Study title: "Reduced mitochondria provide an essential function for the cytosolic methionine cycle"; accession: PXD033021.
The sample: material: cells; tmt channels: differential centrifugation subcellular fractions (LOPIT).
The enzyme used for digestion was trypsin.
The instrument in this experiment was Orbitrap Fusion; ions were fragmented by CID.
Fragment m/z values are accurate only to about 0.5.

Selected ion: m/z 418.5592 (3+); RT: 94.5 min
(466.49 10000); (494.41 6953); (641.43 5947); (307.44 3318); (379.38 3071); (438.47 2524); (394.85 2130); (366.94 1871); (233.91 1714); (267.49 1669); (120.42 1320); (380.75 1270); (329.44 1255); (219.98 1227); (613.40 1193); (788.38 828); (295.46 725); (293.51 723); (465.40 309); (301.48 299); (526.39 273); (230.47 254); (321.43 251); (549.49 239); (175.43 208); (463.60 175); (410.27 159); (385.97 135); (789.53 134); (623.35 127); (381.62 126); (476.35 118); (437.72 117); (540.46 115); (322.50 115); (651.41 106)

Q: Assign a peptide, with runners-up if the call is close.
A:
1) [+229.1629]-VHFFDGFR	0.99

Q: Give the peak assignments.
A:
* 466.49 = b2
* 494.41 = y4
* 641.43 = y5
* 307.44 = b3++
* 379.38 = y3
* 438.47 = a2 or b5++
* 394.85 = y6++
* 233.91 = b2++
* 120.42 = imm F
* 380.75 = b4++
* 329.44 = b1
* 613.40 = b3
* 788.38 = y6
* 301.48 = a1
* 321.43 = y5++
* 175.43 = y1
* 789.53 = y6 isotope

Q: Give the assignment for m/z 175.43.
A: At m/z 175.43: y1, corresponding to the last residue (R), charge 1+.

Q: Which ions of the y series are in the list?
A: y1, y3, y4, y5 and y6.

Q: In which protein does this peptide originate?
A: pyruvate dehydrogenase (NADP(+)) (B0F472), residues 167 to 174 (not unique: other genes encoding it, 1).